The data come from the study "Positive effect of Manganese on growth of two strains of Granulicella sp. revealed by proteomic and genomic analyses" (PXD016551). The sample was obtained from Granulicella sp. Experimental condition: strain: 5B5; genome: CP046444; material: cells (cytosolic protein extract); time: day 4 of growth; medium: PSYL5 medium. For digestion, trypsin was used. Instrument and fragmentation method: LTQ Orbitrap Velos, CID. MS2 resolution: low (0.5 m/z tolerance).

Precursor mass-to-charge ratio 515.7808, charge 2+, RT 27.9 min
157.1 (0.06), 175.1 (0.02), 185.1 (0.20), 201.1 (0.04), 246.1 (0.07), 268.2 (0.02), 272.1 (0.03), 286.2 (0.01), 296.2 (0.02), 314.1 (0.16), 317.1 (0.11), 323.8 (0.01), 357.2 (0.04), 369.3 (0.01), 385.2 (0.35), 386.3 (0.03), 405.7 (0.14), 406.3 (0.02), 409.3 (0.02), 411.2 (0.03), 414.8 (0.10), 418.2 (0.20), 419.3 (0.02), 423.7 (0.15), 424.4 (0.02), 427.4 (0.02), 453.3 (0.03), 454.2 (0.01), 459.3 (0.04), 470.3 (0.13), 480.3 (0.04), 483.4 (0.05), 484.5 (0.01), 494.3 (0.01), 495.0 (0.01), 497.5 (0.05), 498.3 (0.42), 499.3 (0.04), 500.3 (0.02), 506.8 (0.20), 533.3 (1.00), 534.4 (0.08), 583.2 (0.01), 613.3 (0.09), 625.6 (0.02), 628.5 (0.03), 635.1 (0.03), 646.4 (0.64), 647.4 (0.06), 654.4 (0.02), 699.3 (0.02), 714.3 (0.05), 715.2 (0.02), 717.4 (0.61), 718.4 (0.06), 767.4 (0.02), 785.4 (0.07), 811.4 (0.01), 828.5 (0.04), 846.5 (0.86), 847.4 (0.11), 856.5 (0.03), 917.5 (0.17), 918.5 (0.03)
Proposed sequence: LASLLDENR 0.99
Chemical formula: C43H75N13O16; Backbone bonds with an ion: 6 of 8; Protein match: Chromosome (Plasmid) partitioning protein ParB (GRAN_0011, A0A4Q0SWB5); Residues: 422-430; Precursor neutral mass: 1029.547 Da
Peak labels: y1 175.1 | b2 185.1 | a4 357.2 | b4 385.2 | b4 M+1 386.3 | y7-H2O 2+ 414.8 | y3 418.2 | y3 M+1 419.3 | y7 2+ 423.7 | y8 2+ 459.3 | a5 470.3 | b5-H2O 480.3 | b5 498.3 | b5 M+1 499.3 | precursor-H2O 2+ 506.8 | y4 533.3 | y4 M+1 534.4 | b6 613.3 | y5 646.4 | y5 M+1 647.4 | y7 846.5 | y7 M+1 847.4 | b8 856.5 | y8 917.5 | y8 M+1 918.5